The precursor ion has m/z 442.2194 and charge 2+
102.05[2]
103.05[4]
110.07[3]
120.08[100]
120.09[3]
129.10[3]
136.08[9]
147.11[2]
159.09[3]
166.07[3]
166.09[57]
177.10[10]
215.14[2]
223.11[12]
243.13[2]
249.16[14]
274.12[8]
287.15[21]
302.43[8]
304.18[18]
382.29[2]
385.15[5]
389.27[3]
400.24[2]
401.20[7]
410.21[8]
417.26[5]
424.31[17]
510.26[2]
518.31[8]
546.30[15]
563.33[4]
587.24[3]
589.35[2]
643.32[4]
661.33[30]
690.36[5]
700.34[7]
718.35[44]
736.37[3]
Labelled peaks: immonium F 120.08, y_1 166.09, b_6 718.35, b_5 661.33, b_2-NH3 287.15, b_2 304.18, b_4 546.30, y_2 223.11, a_4 518.31, b_6-H2O 700.34, b_3 417.26, a_6 690.36, b_5-H2O 643.32, a_3 389.27, internal-IE-CO 215.14, b_3-NH3 400.24, internal-IE 243.13, immonium E 102.05
Candidate: FRIEDGF (prob. 99%)
Modifications: none; Formula: C41H58N10O12; Precursor mass error: +0.8 ppm; Bond coverage: 5 of 6; Source protein: Antithrombin-III (SERPINC1, P01008); Organism: Homo sapiens; Order taken from the database: F1-R2

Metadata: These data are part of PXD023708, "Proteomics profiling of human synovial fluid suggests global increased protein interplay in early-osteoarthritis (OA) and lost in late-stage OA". This one is from Homo sapiens. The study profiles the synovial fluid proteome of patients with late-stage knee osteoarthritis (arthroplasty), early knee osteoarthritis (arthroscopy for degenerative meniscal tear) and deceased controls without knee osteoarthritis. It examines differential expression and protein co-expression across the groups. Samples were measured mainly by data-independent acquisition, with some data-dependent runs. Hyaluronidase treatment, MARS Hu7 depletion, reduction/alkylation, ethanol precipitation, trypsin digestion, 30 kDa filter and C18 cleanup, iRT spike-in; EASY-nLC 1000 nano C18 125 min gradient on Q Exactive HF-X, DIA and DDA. Conditions of this sample: material: synovial fluid; clinical group: knee osteoarthritis. Digestion: trypsin. Fragmentation was carried out by HCD, with Q Exactive HF-X as the instrument.